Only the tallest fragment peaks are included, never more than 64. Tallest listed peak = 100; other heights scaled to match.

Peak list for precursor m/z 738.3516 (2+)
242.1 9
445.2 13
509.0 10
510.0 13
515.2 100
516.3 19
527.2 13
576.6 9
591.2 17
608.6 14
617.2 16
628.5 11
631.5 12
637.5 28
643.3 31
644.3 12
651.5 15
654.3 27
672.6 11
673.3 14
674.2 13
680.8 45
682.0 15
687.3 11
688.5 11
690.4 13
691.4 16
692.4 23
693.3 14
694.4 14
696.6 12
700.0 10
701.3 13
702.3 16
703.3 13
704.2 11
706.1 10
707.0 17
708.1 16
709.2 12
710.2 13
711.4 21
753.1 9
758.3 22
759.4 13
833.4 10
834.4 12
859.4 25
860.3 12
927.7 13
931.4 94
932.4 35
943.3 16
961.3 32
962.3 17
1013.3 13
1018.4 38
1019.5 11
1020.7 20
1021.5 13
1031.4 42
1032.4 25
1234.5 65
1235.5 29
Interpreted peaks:
y5 591.2
y6 690.4
y8 834.4
y9 931.4
y10 1018.4
y10(2+) 510.0
y12 1234.5
b2 242.1
y4-17 445.2
b5-18 527.2
y9+i 932.4
y10+i 1019.5
y12+i 1235.5
Top hit: IQSESPGSVETDAR
Confidence in the match: 99%
Molecular formula: C59H98N18O26; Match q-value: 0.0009; Protein: MIF4G domain-containing protein (TCDM_03311, V5BTU8)

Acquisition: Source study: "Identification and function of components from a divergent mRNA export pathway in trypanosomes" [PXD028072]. This one is from Trypanosoma cruzi Dm28c. Sample details: strain: Dm28c; treatment: pull-down bait TcSub2. Peptides were generated by digestion with trypsin. Acquired on LTQ Orbitrap XL ETD. Fragment masses are of low resolution, good to about 0.5 m/z.